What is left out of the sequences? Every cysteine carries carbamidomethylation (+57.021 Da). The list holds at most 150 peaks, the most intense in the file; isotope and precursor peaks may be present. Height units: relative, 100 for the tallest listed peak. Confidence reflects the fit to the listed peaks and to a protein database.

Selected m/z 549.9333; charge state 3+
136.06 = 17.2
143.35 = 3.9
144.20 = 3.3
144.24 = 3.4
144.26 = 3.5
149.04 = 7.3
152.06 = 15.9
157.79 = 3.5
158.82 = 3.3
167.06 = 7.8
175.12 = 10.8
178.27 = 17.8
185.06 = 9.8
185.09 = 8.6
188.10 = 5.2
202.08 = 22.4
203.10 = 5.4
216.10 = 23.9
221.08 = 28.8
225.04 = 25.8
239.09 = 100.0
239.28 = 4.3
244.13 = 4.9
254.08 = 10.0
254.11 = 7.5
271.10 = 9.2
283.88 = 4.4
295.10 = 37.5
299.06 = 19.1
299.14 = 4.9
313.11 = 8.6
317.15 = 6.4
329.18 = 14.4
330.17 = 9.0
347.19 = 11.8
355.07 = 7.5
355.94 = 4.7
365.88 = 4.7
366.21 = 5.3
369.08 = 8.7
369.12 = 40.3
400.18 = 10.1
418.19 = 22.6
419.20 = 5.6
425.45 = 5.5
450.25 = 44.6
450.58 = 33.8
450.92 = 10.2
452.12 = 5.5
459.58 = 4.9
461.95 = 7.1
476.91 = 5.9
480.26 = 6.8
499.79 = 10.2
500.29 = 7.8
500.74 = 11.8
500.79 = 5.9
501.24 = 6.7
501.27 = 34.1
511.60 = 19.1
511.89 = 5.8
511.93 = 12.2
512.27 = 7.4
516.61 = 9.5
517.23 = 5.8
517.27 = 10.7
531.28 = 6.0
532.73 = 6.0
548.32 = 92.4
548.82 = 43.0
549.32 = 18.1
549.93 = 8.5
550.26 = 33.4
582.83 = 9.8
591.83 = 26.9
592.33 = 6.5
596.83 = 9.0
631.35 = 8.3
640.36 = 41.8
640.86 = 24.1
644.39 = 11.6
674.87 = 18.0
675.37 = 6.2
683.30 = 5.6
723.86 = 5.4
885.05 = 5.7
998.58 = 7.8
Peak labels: y1 = 175.12, y5 = 644.39, y8 = 998.58, y8++ = 499.79, y9++ = 548.32, y10++ = 591.83, y11++ = 640.36, y12++ = 723.86, b2 = 202.08, b3 = 369.08, y10-H2O++ = 582.83, y11-H2O++ = 631.35, y12-H3PO4++ = 674.87, b2-NH3 = 185.06, b3-H3PO4 = 271.10, p-H3PO4+++ = 517.27, p+++ = 549.93, y8++ isotope = 500.29, y8++ 2nd isotope = 500.79, y9++ isotope = 548.82, y9++ 2nd isotope = 549.32, y10++ isotope = 592.33, y11++ isotope = 640.86, y12-H3PO4++ isotope = 675.37
Proposed peptide: SNS[+79.9663]PSPPEKINNKR
How sure: confident
Other possibilities: -
PTMs: phosphorylation on S3 | Formula: C65H111N22O26P | Precursor error: +0.2 ppm | Explained intensity: 34% | Bond coverage: 7 of 13 | Precursor neutral mass: 1646.778 Da | Residues whose order the peaks leave open: S1-N2, P7-K9, I10-K13

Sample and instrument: Species listed for the study: Saccharomyces cerevisiae and Homo sapiens. Experimental condition: extract: phosphopeptides (Fe(III)-IMAC enrichment). The peptides were measured on Orbitrap Fusion Lumos.